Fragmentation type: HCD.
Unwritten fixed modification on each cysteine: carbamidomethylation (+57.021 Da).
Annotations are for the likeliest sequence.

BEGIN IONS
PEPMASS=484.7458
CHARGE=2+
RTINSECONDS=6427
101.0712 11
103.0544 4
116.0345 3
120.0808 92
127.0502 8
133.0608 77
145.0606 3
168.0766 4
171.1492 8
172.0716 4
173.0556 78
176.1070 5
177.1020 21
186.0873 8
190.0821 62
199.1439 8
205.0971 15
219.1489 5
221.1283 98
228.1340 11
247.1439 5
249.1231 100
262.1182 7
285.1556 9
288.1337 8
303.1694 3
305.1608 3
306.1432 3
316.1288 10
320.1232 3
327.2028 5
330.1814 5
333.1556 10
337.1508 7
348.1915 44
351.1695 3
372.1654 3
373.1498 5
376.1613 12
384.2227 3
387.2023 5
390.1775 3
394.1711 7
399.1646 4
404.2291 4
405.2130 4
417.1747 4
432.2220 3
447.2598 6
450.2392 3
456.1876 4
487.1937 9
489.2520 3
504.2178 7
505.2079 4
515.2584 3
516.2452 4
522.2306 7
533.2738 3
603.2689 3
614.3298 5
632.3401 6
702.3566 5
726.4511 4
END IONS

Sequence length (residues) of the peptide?
Its length is 9 residues.

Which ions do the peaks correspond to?
y1 +N = 133.0608; y2 +G = 190.0821; y3 +F = 337.1508; y4 +G = 394.1711; y5 +Q = 522.2306; b2 +TF = 249.1231; b3 +V = 348.1915; b4 +V = 447.2598; b6 +QG = 632.3401; y1-17 = 116.0345; y2-18 = 172.0716; y2-17 = 173.0556; y3-17 = 320.1232; y4-18 = 376.1613; y5-17 = 505.2079; b3-18 = 330.1814; b6-18 = 614.3298; a2 = 221.1283; int(VV-28) = 171.1492; int(GF-28) = 177.1020; int(QG) = 186.0873; int(VV) = 199.1439; int(GF) = 205.0971; int(FV-28) = 219.1489; int(VQ) = 228.1340; int(FV) = 247.1439; int(GFG) = 262.1182; int(VQG) = 285.1556; int(VVQ) = 327.2028; int(QGF) = 333.1556; int(VVQG) = 384.2227; int(QGFG) = 390.1775; int(VQGF) = 432.2220; Q immonium = 101.0712; F immonium = 120.0808

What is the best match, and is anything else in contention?
#1 TFVVQGFGN 99%

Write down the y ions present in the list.
y1, y2, y3, y4 and y5.